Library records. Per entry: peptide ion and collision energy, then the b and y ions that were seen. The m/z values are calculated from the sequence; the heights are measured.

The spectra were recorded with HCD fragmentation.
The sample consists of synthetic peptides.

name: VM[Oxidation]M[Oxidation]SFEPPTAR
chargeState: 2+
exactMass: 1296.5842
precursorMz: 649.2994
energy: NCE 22
mz_values: [175.119, 246.156, 247.111, 394.146, 444.257, 481.179, 526.247, 541.309, 599.765, 628.247, 670.352, 757.290, 817.420, 854.342, 904.452, 1051.488]
intensity_values: [0.04, 0.03, 0.32, 0.15, 0.05, 0.09, 0.10, 1.00, 0.29, 0.11, 0.29, 0.42, 0.18, 0.03, 0.26, 0.49]
label: ["y1", "y2", "b2", "b3", "y4", "b4", "y9(2+)", "y5", "y10(2+)", "b5", "y6", "b6", "y7", "b7", "y8", "y9"]

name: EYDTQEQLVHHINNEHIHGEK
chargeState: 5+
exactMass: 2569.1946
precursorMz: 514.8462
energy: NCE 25
mz_values: [147.113, 333.177, 443.222, 470.236, 488.908, 521.931, 539.257, 559.625, 595.799, 602.312, 645.326, 664.329, 688.012, 721.695, 732.858, 782.392, 838.934]
intensity_values: [0.16, 0.05, 0.07, 0.14, 0.47, 0.43, 0.05, 0.73, 0.05, 0.46, 1.00, 0.39, 0.51, 0.07, 0.30, 0.08, 0.05]
label: ["y1", "y3", "y11(3+)", "y4", "y12(3+)", "y13(3+)", "y9(2+)", "y14(3+)", "y10(2+)", "y15(3+)", "y16(3+)", "y11(2+)", "y17(3+)", "y18(3+)", "y12(2+)", "y13(2+)", "y14(2+)"]

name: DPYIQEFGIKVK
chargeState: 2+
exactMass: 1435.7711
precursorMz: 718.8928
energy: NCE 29
mz_values: [147.113, 213.087, 246.181, 374.276, 376.150, 474.779, 487.360, 489.234, 531.321, 544.382, 612.853, 617.293, 645.840, 661.379, 691.450, 746.336, 820.493, 893.404, 948.551, 950.425, 1061.635, 1063.510, 1224.699, 1290.673]
intensity_values: [0.13, 0.22, 0.12, 0.19, 0.85, 0.03, 0.03, 0.21, 0.06, 0.12, 0.20, 0.07, 0.02, 1.00, 0.17, 0.08, 0.23, 0.04, 0.59, 0.04, 0.32, 0.06, 0.10, 0.03]
label: ["y1", "b2", "y2", "y3", "b3", "y8(2+)", "y4", "b4", "y9(2+)", "y5", "y10(2+)", "b5", "b11(2+)", "y11(2+)", "y6", "b6", "y7", "b7", "y8", "b8", "y9", "b9", "y10", "b11"]